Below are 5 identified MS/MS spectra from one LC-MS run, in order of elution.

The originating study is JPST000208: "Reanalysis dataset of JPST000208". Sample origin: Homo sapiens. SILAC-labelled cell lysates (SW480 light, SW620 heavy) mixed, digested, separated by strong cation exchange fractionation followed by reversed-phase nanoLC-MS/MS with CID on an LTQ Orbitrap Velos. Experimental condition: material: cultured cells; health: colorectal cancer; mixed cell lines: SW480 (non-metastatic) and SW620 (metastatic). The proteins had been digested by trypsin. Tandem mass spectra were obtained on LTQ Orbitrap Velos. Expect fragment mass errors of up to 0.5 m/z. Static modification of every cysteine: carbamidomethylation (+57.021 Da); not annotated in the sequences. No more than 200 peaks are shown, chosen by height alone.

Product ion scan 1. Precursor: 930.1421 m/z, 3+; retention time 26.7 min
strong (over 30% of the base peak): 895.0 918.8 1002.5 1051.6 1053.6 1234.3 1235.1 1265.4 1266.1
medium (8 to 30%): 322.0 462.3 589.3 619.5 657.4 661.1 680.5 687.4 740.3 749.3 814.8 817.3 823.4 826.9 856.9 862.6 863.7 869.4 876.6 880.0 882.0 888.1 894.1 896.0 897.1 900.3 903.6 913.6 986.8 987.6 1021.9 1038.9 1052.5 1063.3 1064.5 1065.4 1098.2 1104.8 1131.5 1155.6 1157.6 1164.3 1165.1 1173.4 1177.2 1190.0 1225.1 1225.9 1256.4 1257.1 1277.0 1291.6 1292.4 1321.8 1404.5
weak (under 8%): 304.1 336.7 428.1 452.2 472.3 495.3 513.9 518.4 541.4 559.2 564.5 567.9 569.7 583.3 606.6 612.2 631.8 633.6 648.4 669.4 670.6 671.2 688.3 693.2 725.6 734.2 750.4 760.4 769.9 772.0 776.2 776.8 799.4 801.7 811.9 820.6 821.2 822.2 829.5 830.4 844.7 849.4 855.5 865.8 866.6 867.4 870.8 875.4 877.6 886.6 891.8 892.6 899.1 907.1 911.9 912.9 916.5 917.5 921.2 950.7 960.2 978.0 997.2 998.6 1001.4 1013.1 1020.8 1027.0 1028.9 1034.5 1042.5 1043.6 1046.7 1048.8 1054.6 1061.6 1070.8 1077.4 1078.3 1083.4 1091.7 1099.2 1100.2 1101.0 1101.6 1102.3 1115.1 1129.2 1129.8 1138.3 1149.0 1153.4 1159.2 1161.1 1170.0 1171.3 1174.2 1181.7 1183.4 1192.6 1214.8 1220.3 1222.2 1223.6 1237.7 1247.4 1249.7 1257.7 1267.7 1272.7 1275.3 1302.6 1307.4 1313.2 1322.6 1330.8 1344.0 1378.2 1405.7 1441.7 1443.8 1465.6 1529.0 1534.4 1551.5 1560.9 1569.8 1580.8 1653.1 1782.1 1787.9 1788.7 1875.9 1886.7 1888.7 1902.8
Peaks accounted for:
462.3,y4
687.4,y6
1002.5,y9
1131.5,y10
1291.6,y11
1404.5,y12
1787.9,y15
1902.8,y16
1064.5,y18++
1234.3,y21++
823.4,y21+++
322.0,b3
1237.7,b11
619.5,b11++
749.3,b13++
894.1,b15++
986.8,b17++
1051.6,b18++
1164.3,b20++
1265.4,b22++
1321.8,b23++
1225.1,y21-H2O++
913.6,b16-H2O++
740.3,b7-H2O or b13-H2O++
688.3,y6 isotope
1292.4,y11 isotope
1788.7,y15 isotope
Candidates, best first:
* LAHPNKPKDHVFLCEGEEPKSDLK, probability 99%
Mods: only the fixed ones
Bond coverage: 14 of 23
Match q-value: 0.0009
Taxon: Homo sapiens

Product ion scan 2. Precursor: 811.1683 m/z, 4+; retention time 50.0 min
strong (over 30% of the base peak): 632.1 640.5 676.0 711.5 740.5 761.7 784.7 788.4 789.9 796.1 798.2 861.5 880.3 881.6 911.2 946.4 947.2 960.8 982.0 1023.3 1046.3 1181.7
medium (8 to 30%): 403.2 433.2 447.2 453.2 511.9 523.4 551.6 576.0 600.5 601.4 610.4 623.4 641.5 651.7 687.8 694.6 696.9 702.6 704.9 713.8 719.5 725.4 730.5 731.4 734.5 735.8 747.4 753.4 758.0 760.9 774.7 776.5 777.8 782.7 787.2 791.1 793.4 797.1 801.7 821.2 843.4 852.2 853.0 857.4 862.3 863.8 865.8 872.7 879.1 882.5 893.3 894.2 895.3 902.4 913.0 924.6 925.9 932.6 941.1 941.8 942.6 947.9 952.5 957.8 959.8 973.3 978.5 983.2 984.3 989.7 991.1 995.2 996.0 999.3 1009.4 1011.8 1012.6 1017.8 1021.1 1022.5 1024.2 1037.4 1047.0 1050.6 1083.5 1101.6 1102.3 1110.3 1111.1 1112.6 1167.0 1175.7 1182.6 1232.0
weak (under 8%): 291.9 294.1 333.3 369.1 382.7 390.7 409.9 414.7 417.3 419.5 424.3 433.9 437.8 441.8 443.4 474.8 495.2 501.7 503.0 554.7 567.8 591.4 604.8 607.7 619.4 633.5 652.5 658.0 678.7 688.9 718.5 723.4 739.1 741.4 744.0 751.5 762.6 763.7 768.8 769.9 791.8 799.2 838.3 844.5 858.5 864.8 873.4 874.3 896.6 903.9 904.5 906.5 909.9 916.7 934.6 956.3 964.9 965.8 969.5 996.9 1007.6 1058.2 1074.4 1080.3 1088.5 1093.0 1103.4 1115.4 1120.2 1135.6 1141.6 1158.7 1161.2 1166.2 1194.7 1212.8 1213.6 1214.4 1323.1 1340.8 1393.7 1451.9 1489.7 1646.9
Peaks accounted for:
403.2,y3
880.3,y7
740.5,y12++
861.5,y14++
911.2,y15++
946.4,y16++
982.0,y17++
294.1,b2
523.4,b4
1022.5,b8
511.9,b8++
576.0,b9++
640.5,b10++
676.0,b11++
711.5,b12++
760.9,b13++
989.7,b17++
1046.3,b18++
1181.7,b20++
788.4,b20+++
1023.3,b26+++
978.5,y8-NH3
Candidates, best first:
* HRTQKEIEQEAAVELSQLRDPQHDLDR, probability 99%
Mods: none
Bond coverage: 14 of 26
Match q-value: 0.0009
Taxon: Homo sapiens

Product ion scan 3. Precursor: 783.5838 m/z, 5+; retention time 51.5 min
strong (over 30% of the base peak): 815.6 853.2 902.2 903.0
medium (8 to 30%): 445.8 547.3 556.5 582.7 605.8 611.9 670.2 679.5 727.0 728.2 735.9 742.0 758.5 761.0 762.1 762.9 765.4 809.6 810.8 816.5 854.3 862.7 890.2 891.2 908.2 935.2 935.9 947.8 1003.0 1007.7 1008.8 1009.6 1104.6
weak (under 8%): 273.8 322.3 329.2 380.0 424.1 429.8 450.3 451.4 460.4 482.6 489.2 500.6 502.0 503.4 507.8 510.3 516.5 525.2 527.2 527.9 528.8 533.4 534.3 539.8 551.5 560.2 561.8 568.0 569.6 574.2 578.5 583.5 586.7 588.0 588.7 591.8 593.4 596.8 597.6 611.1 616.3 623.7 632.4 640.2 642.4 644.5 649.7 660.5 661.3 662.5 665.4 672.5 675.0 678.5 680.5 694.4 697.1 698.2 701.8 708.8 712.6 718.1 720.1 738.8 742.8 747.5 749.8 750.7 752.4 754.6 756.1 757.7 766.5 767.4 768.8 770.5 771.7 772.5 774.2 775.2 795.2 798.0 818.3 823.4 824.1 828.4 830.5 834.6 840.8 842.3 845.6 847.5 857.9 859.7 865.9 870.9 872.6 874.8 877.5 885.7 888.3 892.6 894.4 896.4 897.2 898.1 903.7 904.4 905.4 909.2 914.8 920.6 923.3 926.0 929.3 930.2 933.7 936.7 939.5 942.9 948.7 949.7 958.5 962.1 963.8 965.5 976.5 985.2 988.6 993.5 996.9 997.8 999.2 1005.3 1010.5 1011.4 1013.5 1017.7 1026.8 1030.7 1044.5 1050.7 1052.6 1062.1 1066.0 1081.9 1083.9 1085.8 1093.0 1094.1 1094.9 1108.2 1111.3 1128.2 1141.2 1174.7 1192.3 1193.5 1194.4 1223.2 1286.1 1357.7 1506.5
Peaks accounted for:
450.3,y3
890.2,y7
445.8,y7++
742.0,y11++
947.8,y15++
761.0,y18+++
815.6,y19+++
853.2,y20+++
902.2,y21+++
935.2,y22+++
1007.7,y24+++
678.5,b6
765.4,b7
556.5,b10++
605.8,b11++
735.9,b13++
547.3,b5-H2O or y4-H2O
679.5,y5 or b12++
766.5,b7 isotope
891.2,y7 isotope
Candidates, best first:
* EGLKHISEGCVFIYCQVGEKPYWKDPNNDFRK, probability 99%
Mods: only the fixed ones
Bond coverage: 12 of 31
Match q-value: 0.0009
Taxon: Homo sapiens

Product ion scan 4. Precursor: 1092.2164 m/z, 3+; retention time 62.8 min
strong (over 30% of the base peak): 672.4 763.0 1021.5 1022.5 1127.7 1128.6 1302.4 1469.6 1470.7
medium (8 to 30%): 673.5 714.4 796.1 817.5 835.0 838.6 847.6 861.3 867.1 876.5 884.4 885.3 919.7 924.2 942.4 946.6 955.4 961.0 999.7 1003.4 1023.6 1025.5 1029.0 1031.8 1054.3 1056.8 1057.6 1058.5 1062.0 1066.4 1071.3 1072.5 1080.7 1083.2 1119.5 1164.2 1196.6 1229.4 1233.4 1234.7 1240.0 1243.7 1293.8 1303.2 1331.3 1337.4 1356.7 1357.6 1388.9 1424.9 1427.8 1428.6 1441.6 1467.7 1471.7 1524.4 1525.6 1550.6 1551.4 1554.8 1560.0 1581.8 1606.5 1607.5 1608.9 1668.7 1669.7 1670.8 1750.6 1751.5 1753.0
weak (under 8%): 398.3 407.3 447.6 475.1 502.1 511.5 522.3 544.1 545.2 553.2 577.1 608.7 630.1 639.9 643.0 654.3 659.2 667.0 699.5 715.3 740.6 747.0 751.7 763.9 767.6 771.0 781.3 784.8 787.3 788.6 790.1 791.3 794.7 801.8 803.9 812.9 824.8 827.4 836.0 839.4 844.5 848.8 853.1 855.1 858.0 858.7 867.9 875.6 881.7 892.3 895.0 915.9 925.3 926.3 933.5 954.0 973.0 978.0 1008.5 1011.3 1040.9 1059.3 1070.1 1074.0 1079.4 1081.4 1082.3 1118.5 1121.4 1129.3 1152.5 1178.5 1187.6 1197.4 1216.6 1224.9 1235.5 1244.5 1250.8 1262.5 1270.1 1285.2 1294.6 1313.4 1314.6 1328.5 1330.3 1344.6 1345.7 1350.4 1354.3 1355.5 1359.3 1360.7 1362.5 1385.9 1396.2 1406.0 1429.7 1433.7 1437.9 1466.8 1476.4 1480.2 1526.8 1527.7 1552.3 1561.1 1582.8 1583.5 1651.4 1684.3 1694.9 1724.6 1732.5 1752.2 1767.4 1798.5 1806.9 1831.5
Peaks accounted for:
672.4,y6
884.4,y8
1021.5,y9
1233.4,y11
1427.8,y13
763.0,y14++
1581.8,y15
1668.7,y16
835.0,y16++
1560.0,y28++
827.4,b7
955.4,b8
1243.7,b10
1356.7,b11
1469.6,b12
847.6,b14++
1127.7,b20++
1302.4,b23++
1066.4,b9-NH3
867.1,b15-H2O++
714.4,b6 or y13++
673.5,y6 isotope
885.3,y8 isotope
1022.5,y9 isotope
1357.6,b11 isotope
1428.6,y13 isotope
1470.7,b12 isotope
1582.8,y15 isotope
1669.7,y16 isotope
Candidates, best first:
* RGEIEELQQCLLHSGPPPPDHPDAAEILR, probability 99%
Mods: only the fixed ones
Bond coverage: 14 of 28
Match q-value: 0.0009
Taxon: Homo sapiens

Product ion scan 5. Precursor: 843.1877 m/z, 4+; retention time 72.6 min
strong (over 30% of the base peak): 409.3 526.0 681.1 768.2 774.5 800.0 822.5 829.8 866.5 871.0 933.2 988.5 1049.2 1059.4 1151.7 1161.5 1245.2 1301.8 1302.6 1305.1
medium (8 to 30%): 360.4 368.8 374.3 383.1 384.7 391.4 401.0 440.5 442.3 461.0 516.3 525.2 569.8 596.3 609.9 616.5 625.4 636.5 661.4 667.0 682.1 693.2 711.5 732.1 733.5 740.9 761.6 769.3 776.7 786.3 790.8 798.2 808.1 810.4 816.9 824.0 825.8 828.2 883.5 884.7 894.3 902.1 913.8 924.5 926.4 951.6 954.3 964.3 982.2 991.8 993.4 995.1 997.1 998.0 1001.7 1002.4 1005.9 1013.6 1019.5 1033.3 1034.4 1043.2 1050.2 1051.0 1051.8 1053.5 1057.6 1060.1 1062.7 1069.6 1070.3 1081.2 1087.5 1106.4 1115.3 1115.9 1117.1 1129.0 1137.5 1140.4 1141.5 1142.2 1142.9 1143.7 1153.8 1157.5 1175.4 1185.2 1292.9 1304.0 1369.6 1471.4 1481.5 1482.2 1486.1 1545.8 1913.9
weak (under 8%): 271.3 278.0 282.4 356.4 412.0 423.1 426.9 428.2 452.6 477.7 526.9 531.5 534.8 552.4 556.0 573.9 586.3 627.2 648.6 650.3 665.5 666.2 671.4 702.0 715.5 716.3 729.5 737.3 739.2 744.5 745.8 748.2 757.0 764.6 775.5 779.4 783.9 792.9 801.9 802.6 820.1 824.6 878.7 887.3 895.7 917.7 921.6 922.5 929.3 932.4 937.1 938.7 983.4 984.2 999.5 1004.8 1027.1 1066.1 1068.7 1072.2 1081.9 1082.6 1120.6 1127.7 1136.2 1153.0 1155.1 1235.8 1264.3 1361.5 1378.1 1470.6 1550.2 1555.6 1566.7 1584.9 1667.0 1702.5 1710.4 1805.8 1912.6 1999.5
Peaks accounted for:
409.3,y3
671.4,y5
768.2,y6
384.7,y6++
442.3,y7++
1140.4,y9
884.7,y16++
1005.9,y18++
1161.5,y21++
774.5,y21+++
1304.0,y24++
552.4,b5
525.2,b10++
573.9,b11++
681.1,b13++
801.9,b15++
1001.7,b20++
1059.4,b21++
1115.9,b22++
1301.8,b25++
1481.5,b28++
1142.2,b23-H2O++
1049.2,y29+++ or b10
769.3,y6 isotope
Candidates, best first:
* KPGRLPDTALPTLQNGAAVTDLAWDPFDPHR, probability 90%
Mods: none
Bond coverage: 13 of 30
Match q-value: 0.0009
Taxon: Homo sapiens